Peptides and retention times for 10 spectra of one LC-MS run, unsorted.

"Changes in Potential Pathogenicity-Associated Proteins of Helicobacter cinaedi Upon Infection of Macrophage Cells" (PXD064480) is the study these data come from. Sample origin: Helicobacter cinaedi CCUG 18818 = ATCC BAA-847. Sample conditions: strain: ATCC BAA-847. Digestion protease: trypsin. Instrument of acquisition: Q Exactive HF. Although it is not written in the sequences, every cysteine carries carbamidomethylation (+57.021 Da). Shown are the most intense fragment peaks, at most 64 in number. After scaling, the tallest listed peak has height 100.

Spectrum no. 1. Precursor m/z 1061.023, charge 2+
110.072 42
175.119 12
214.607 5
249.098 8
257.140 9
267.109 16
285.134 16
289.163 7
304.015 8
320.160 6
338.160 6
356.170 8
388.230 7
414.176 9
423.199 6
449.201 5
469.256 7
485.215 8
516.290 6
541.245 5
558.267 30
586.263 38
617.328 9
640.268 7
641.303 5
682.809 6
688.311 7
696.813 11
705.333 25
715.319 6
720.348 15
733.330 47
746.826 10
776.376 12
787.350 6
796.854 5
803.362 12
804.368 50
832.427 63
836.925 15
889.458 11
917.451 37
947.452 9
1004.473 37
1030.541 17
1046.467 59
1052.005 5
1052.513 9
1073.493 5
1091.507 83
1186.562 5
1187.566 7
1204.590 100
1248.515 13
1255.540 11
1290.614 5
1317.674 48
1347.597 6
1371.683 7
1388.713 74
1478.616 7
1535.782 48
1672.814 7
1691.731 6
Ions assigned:
175.119	y1 +R
289.163	y2 +N
388.230	y3 +V
516.290	y4 +Q
832.427	y7 +SQT
947.452	y8 +D
1004.473	y9 +G
1091.507	y10 +S
1204.590	y11 +L
1317.674	y12 +I
1388.713	y13 +A
1535.782	y14 +F
836.925	y15(2+) +H
320.160	b3 +YGV
449.201	b4 +E
586.263	b5 +H
733.330	b6 +F
804.368	b7 +A
917.451	b8 +I
1030.541	b9 +L
1073.493	y10-H2O
1187.566	y11-NH3
1371.683	y13-NH3
715.319	b6-H2O
558.267	a5
705.333	a6
776.376	a7
889.458	a8
1052.513	precursor-NH3(2+)
249.098	int(EH-H2O)
257.140	int(HF-CO)
267.109	int(EH)
285.134	int(HF)
356.170	int(HFA)
414.176	int(EHF)
423.199	int(GVEH)
469.256	int(HFAI)
485.215	int(EHFA)
110.072	Imm-H
Rank 1: YGVEHFAILSGDSQTQVNR
Match confidence: almost certain
Elution time: 83.7 minutes

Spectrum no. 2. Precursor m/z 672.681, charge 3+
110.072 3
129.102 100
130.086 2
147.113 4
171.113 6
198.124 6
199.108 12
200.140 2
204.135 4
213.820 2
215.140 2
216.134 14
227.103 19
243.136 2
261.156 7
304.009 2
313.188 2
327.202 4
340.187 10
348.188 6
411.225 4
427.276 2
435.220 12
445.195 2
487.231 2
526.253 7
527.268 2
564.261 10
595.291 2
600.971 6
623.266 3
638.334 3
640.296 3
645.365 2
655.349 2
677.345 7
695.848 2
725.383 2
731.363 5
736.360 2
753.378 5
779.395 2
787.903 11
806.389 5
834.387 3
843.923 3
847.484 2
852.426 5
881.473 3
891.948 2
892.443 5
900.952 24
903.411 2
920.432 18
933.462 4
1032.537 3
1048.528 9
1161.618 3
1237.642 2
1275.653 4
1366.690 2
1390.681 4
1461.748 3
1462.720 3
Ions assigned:
147.113	y1 +K
204.135	y2 +G
261.156	y3 +G
348.188	y4 +S
435.220	y5 +S
564.261	y6 +E
677.345	y7 +I
806.389	y8 +E
920.432	y9 +N
1048.528	y10 +K
1161.618	y11 +L
1275.653	y12 +N
638.334	y12(2+)
1390.681	y13 +D
695.848	y13(2+)
731.363	y14(2+) +A
787.903	y15(2+) +L
852.426	y16(2+) +E
900.952	y17(2+) +P
600.971	y17(3+)
216.134	b2 +SK
313.188	b3 +P
129.102	y1-H2O
130.086	y1-NH3
903.411	y9-NH3
779.395	y15-NH3(2+)
891.948	y17-H2O(2+)
892.443	y17-NH3(2+)
198.124	b2-H2O
199.108	b2-NH3
215.140	int(EL-CO)
227.103	int(PE)
243.136	int(EL)
340.187	int(PEL)
411.225	int(PELA)
526.253	int(PELAD)
640.296	int(PELADN)
Rank 1: SKPELADNLKNEIESSGGK
Match confidence: almost certain
Elution time: 62.5 minutes

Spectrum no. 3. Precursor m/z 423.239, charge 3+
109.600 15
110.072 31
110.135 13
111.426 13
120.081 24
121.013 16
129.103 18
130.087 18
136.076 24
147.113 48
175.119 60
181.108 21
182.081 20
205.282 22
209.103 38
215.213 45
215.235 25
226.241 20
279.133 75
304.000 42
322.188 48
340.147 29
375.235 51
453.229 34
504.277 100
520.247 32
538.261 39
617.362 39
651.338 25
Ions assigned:
175.119	y1 +R
375.235	y3 +SL
504.277	y4 +E
617.362	y5 +L
209.103	b2 +AH
322.188	b3 +I
538.261	b5 +SE
520.247	b5-H2O
181.108	a2
110.072	Imm-H
Rank 1: AHISEILESLR
Match confidence: almost certain
Elution time: 89.1 minutes

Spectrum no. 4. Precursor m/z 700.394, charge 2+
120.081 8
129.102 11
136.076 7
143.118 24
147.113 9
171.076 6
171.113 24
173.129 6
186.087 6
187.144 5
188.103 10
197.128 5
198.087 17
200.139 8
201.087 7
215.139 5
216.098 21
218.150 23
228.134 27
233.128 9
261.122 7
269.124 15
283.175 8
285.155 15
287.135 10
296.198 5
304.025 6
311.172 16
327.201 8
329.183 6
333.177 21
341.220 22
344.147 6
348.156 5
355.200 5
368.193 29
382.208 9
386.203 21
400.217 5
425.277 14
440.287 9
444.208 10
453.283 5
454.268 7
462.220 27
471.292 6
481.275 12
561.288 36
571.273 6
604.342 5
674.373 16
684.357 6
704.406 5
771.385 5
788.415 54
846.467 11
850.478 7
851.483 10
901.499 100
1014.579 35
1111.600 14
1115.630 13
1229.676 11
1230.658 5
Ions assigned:
147.113	y1 +K
218.150	y2 +A
333.177	y3 +D
462.220	y4 +E
561.288	y5 +V
674.373	y6 +I
788.415	y7 +N
901.499	y8 +I
1014.579	y9 +I
1115.630	y10 +T
1229.676	y11 +N
171.113	b2 +VA
285.155	b3 +N
386.203	b4 +T
129.102	y1-H2O
200.139	y2-H2O
444.208	y4-H2O
771.385	y7-NH3
368.193	b4-H2O
481.275	b5-H2O
143.118	a2
186.087	int(AN)
187.144	int(TI-CO)
188.103	int(NT-CO)
197.128	int(TI-H2O)
198.087	int(NT-H2O)
215.139	int(TI)
216.098	int(NT)
228.134	int(IN)
269.124	int(ANT-H2O)
287.135	int(ANT)
311.172	int(NTI-H2O)
327.201	int(NIV)
329.183	int(NTI)
341.220	int(IIN)
344.147	int(VED)
400.217	int(ANTI)
440.287	int(INIV)
Rank 1: VANTIINIVEDAK
Match confidence: almost certain
Elution time: 104.2 minutes

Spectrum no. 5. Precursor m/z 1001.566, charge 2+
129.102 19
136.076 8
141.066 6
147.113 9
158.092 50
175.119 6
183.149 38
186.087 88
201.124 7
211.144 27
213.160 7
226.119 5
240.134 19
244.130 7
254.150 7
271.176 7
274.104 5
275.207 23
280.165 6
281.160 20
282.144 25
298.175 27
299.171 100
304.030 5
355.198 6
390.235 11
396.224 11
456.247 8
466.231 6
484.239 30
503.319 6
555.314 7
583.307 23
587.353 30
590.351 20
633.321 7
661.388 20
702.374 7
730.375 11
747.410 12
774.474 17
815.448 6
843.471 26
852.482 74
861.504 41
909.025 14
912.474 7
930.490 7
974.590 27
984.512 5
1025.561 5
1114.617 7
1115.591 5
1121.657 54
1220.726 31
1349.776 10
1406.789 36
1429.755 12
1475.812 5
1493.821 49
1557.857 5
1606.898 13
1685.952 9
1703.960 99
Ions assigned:
147.113	y1 +K
275.207	y2 +K
390.235	y3 +D
503.319	y4 +L
590.351	y5 +S
661.388	y6 +A
774.474	y7 +L
861.504	y8 +S
974.590	y9 +L
1121.657	y10 +F
1220.726	y11 +V
1349.776	y12 +E
1406.789	y13 +G
1493.821	y14 +S
747.410	y14(2+)
1606.898	y15 +L
1703.960	y16 +P
852.482	y16(2+)
909.025	y17(2+) +L
186.087	b2 +NA
299.171	b3 +L
396.224	b4 +P
129.102	y1-H2O
1475.812	y14-H2O
1685.952	y16-H2O
843.471	y16-H2O(2+)
281.160	b3-H2O
282.144	b3-NH3
158.092	a2
271.176	a3
183.149	int(LP-CO)
201.124	int(LS)
211.144	int(LP)
244.130	int(DK)
274.104	int(SGE)
280.165	int(PLS-H2O)
298.175	int(PLS)
355.198	int(PLSG)
484.239	int(PLSGE)
583.307	int(PLSGEV)
Rank 1: NALPLSGEVFLSLASLDKK
Match confidence: almost certain
Elution time: 118.5 minutes

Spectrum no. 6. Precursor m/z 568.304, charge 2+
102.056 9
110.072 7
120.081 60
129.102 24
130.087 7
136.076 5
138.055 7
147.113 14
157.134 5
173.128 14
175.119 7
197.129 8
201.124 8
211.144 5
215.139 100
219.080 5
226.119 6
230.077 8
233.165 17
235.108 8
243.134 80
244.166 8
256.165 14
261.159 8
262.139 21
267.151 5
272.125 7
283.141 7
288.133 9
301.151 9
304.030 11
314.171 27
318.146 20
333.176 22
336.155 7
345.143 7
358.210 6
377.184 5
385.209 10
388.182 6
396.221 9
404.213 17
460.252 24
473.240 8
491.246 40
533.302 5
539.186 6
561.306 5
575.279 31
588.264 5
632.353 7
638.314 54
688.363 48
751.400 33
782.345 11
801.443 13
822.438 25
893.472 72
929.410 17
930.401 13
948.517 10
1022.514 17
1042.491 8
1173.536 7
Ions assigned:
147.113	y1 +K
262.139	y2 +D
333.176	y3 +A
404.213	y4 +A
491.246	y5 +S
638.314	y6 +F
751.400	y7 +L
822.438	y8 +A
893.472	y9 +A
1022.514	y10 +E
243.134	b2 +LE
314.171	b3 +A
385.209	b4 +A
129.102	y1-H2O
130.087	y1-NH3
473.240	y5-H2O
215.139	a2
233.165	int(LF-CO)
235.108	int(FS)
256.165	int(AAL)
261.159	int(LF)
272.125	int(EAA)
345.143	int(SAAD)
377.184	int(FSAA)
102.056	Imm-E
120.081	Imm-F
Rank 1: LEAALFSAADK
Match confidence: almost certain
Elution time: 78.2 minutes

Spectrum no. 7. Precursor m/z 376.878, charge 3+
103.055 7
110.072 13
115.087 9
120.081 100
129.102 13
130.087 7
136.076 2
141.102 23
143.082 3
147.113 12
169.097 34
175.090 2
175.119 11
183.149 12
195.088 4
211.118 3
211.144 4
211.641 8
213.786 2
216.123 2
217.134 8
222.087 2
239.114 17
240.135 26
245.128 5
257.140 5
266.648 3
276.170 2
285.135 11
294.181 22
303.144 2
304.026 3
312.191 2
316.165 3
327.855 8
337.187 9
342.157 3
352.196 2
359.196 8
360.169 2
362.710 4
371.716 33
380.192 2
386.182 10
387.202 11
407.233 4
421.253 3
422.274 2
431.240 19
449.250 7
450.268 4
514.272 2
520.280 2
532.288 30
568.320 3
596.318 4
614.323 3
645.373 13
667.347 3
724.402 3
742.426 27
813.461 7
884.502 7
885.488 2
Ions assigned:
147.113	y1 +K
294.181	y2 +F
431.240	y3 +H
216.123	y3(2+)
532.288	y4 +T
266.648	y4(2+)
645.373	y5 +I
742.426	y6 +P
371.716	y6(2+)
813.461	y7 +A
407.233	y7(2+)
884.502	y8 +A
327.855	y9(3+) +P
245.128	b2 +FP
316.165	b3 +A
387.202	b4 +A
129.102	y1-H2O
130.087	y1-NH3
276.170	y2-H2O
514.272	y4-H2O
362.710	y6-H2O(2+)
217.134	a2
115.087	int(AA-CO)
141.102	int(PA-CO)
143.082	int(AA)
169.097	int(PA)
183.149	int(PI-CO)
211.118	int(TH-CO)
211.144	int(PI)
239.114	int(TH)
240.135	int(PAA)
257.140	int(HF-CO)
285.135	int(HF)
312.191	int(PIT)
337.187	int(PAAP)
352.196	int(ITH)
386.182	int(THF)
449.250	int(PITH)
450.268	int(PAAPI)
596.318	int(PITHF)
110.072	Imm-H
120.081	Imm-F
Rank 1: FPAAPITHFK
Match confidence: almost certain
Elution time: 65.7 minutes

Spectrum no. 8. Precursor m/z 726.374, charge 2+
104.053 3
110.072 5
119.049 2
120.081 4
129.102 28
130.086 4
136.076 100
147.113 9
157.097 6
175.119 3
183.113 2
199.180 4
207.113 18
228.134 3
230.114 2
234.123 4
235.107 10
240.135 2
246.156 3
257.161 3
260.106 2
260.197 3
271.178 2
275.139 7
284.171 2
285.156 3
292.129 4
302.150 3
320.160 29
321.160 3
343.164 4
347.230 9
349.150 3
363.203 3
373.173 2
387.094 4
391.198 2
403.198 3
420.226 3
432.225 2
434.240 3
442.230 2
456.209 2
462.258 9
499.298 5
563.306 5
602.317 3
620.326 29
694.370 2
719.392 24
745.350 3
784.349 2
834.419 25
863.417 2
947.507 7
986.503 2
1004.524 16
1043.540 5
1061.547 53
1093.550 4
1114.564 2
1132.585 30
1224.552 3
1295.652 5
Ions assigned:
147.113	y1 +K
260.197	y2 +I
347.230	y3 +S
462.258	y4 +D
563.306	y5 +T
620.326	y6 +G
719.392	y7 +V
834.419	y8 +D
947.507	y9 +L
1004.524	y10 +G
1061.547	y11 +G
1132.585	y12 +A
1295.652	y13 +Y
157.097	b2 +GV
320.160	b3 +Y
391.198	b4 +A
130.086	y1-NH3
602.317	y6-H2O
1043.540	y11-H2O
302.150	b3-H2O
129.102	a2
363.203	a4
207.113	int(YA-CO)
228.134	int(GGL)
235.107	int(YA)
292.129	int(YAG)
343.164	int(GGLD)
349.150	int(YAGG)
373.173	int(DVGT)
136.076	Imm-Y
Rank 1: GVYAGGLDVGTDSIK
Match confidence: almost certain
Elution time: 82.4 minutes

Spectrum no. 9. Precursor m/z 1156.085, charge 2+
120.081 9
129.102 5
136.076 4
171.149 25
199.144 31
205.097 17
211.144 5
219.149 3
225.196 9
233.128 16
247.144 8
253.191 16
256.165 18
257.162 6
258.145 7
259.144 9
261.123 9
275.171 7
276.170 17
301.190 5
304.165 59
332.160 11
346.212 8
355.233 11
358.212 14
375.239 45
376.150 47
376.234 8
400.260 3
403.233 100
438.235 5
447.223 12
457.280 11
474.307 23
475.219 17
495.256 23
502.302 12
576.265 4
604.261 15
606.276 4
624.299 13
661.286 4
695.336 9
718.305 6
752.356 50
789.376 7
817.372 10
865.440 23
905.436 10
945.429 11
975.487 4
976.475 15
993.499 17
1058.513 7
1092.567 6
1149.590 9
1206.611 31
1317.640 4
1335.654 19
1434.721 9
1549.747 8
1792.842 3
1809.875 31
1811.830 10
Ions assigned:
275.171	y2 +QK
438.235	y3 +Y
495.256	y4 +G
624.299	y5 +E
695.336	y6 +A
752.356	y7 +G
865.440	y8 +I
993.499	y9 +Q
1092.567	y10 +V
1149.590	y11 +G
1206.611	y12 +G
1335.654	y13 +E
1434.721	y14 +V
1549.747	y15 +D
1809.875	y17 +PY
905.436	y17(2+)
199.144	b2 +VV
346.212	b3 +F
403.233	b4 +G
502.302	b5 +V
129.102	y1-H2O
257.162	y2-H2O
258.145	y2-NH3
975.487	y9-H2O
976.475	y9-NH3
1317.640	y13-H2O
1792.842	y17-NH3
171.149	a2
375.239	a4
474.307	a5
205.097	int(FG)
219.149	int(VF-CO)
233.128	int(PY-CO)
247.144	int(VF)
261.123	int(PY)
304.165	int(VFG)
376.150	int(PYD)
475.219	int(VPYD)
604.261	int(PYDVE)
661.286	int(PYDVEG)
120.081	Imm-F
136.076	Imm-Y
Rank 1: VVFGVPYDVEGGVQIGAEGYQK
Match confidence: almost certain
Elution time: 113.6 minutes

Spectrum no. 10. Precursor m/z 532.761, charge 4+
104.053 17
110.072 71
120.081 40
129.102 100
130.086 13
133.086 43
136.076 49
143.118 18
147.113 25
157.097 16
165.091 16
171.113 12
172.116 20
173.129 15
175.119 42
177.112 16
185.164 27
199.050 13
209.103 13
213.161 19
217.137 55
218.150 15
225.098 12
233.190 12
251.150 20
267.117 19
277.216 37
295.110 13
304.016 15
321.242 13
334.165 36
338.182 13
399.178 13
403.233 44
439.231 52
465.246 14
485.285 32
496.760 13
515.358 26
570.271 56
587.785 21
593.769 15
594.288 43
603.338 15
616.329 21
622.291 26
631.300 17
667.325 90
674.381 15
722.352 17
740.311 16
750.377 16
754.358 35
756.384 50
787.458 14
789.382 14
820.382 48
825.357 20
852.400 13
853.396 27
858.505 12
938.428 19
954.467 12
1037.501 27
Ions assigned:
175.119	y1 +R
338.182	y2 +Y
439.231	y3 +T
570.271	y4 +M
667.325	y5 +P
334.165	y5(2+)
754.358	y6 +S
954.467	y8 +SL
157.097	b2 +GV
825.357	b7
938.428	b8 +I
1037.501	b9 +V
587.785	b10(2+) +H
631.300	b11(2+) +S
622.291	b11-H2O(2+)
722.352	b13-H2O(2+)
129.102	a2
143.118	int(VA-CO)
171.113	int(VA)
185.164	int(IV-CO)
209.103	int(AH)
213.161	int(IV)
225.098	int(HS)
251.150	int(HI)
104.053	Imm-M
110.072	Imm-H
136.076	Imm-Y
Rank 1: GVAHYCHIVHSLSPMTYR
Match confidence: almost certain
Elution time: 65.1 minutes